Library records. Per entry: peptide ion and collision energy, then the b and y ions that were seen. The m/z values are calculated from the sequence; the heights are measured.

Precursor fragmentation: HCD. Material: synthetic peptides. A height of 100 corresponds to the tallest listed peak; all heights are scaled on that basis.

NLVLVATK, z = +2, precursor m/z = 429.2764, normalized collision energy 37
147.113	44	y1
228.134	39	b2
248.160	82	y2
319.198	100	y3
327.203	18	b3
418.266	49	y4
440.287	1	b4
531.350	47	y5
630.419	25	y6
743.503	1	y7

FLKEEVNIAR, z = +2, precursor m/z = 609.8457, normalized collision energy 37
175.119	17	y1
246.156	6	y2
261.160	5	b2
359.240	4	y3
389.255	1	b3
473.283	14	y4
479.769	30	y8^2+
518.297	6	b4
536.311	3	y9^2+
572.352	26	y5
647.340	1	b5
701.394	48	y6
746.408	1	b6
830.437	100	y7
958.532	55	y8
1071.616	4	y9

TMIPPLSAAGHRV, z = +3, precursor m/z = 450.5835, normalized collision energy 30
118.086	5	y1
233.095	31	b2
270.156	2	y5^2+
411.246	2	y3
443.232	2	b4
454.259	23	y9^2+
468.268	7	y4
502.785	100	y10^2+
539.305	7	y5
559.327	2	y11^2+
610.342	5	y6
697.374	14	y7
810.458	7	y8
811.438	3	b8
907.511	24	y9

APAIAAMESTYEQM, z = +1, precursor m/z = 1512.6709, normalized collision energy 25
353.218	24	b4
424.255	74	b5
495.293	71	b6
626.333	65	b7
755.376	100	b8
842.408	61	b9
1018.386	30	y8
1106.519	41	b11
1235.561	78	b12

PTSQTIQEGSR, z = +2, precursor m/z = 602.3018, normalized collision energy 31
175.119	13	y1
199.108	62	b2
286.140	15	b3
319.172	17	y3
414.198	19	b4
448.215	13	y4
459.736	9	y8^2+
515.246	14	b5
576.274	36	y5
689.358	29	y6
790.405	52	y7
918.464	33	y8
1005.496	100	y9
1106.544	47	y10

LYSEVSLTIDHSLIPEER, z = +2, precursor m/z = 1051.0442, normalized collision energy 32
175.119	11	y1
277.155	16	b2
304.162	22	y2
364.187	9	b3
493.229	12	b4
530.257	100	y4
592.298	3	b5
643.341	18	y5
655.341	3	y11^2+
679.330	3	b6
755.399	16	y13^2+
756.425	10	y6
804.933	9	y14^2+
843.457	25	y7
869.455	3	y15^2+
912.971	24	y16^2+
980.516	52	y8
994.502	9	y17^2+
1095.543	45	y9
1208.627	30	y10
1258.631	3	b11
1309.675	51	y11
1345.663	10	b12
1422.759	15	y12
1458.747	11	b13
1509.791	38	y13
1571.832	15	b14
1608.859	8	y14

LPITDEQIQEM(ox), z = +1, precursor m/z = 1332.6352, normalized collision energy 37
166.053	25	y1
211.144	100	b2
295.096	8	y2
324.228	24	b3
423.154	3	y3
425.276	19	b4
540.303	31	b5
669.345	31	b6
797.404	40	b7
910.488	3	b8

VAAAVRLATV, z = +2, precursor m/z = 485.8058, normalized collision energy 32
118.086	7	y1
171.113	50	b2
219.134	13	y2
242.150	16	b3
284.682	1	b6^2+
290.171	1	y3
313.187	4	b4
341.224	1	b7^2+
376.742	1	b8^2+
400.753	1	y8^2+
412.255	1	b5
427.266	1	b9^2+
436.272	1	y9^2+
559.356	10	y5
568.357	3	b6
658.425	21	y6
681.441	2	b7
729.462	34	y7
752.478	11	b8
800.499	100	y8
853.525	7	b9
871.536	43	y9

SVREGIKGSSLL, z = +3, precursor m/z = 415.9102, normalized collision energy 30
132.102	100	y1
187.108	6	b2
245.186	3	y2
343.209	9	b3
385.730	4	b7^2+
414.240	8	b8^2+
457.756	8	b9^2+
472.251	4	b4
501.272	16	b10^2+
529.273	9	b5
557.814	4	b11^2+
642.357	64	b6
770.452	29	b7
827.473	6	b8
914.505	4	b9
1001.537	1	b10

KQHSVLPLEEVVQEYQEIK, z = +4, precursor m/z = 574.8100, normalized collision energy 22
147.113	9	y1
260.197	4	y2
340.684	2	y5^2+
347.206	9	b6^2+
387.880	4	b10^3+
389.239	3	y3
394.220	1	b3
395.732	1	b7^2+
405.206	1	y6^2+
420.903	11	b11^3+
452.274	2	b8^2+
453.926	13	b12^3+
469.235	21	y7^2+
496.612	3	b13^3+
516.795	10	b9^2+
517.298	10	y4
518.769	18	y8^2+
539.626	6	b14^3+
568.303	5	y9^2+
580.320	2	b5
581.317	78	b10^2+
630.851	100	b11^2+
679.681	2	b17^3+
680.385	46	b12^2+
693.404	6	b6
717.376	3	b18^3+
723.379	1	y18^3+
744.414	10	b13^2+
802.414	5	y13^2+
808.936	8	b14^2+
809.404	27	y6
890.467	2	b15^2+
937.463	30	y7
1019.018	3	b17^2+
1036.531	5	y8

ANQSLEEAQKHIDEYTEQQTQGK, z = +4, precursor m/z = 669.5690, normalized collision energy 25
147.113	6	y1
186.087	44	b2
204.134	46	y2
281.153	7	y5^2+
314.146	14	b3
332.193	22	y3
345.182	37	y6^2+
401.178	4	b4
409.704	15	y7^2+
433.241	91	y4
460.228	14	y8^2+
514.262	6	b5
531.922	4	b14^3+
561.299	100	y5
619.959	17	b16^3+
643.305	9	b6
662.973	17	b17^3+
663.794	4	y11^2+
689.358	100	y6
705.659	14	b18^3+
732.857	5	b13^2+
748.345	11	b19^3+
759.033	5	y19^3+
782.028	18	b20^3+
788.043	27	y20^3+
788.866	16	y13^2+
797.379	42	b14^2+
818.400	51	y7
824.714	10	b21^3+
830.730	30	y21^3+
843.384	5	b8
868.744	4	y22^3+
878.910	72	b15^2+
919.448	18	y8
929.434	74	b16^2+
971.443	5	b9
993.956	77	b17^2+
1057.985	25	b18^2+

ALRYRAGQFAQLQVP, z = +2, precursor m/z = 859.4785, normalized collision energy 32
116.071	9	y1
185.128	1	b2
215.139	7	y2
341.230	5	b3
343.198	1	y3
458.759	1	b8^2+
504.293	1	b4
532.293	1	b9^2+
567.812	7	b10^2+
631.841	15	b11^2+
660.394	2	b5
688.383	15	b12^2+
752.413	100	b13^2+
767.418	2	y13^2+
788.453	38	b7
801.947	33	b14^2+
802.446	20	y7
823.960	1	y14^2+
1134.617	1	b10
1262.675	2	b11
1375.759	1	b12
1377.727	2	y12
1503.818	1	b13

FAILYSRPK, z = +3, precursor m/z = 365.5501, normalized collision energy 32
147.113	3	y1
219.113	18	b2
244.166	10	y2
325.685	3	y5^2+
332.197	3	b3
382.227	6	y6^2+
400.267	4	y3
438.769	1	y7^2+
487.299	48	y4
608.344	1	b5
650.362	100	y5
763.446	76	y6
876.530	1	y7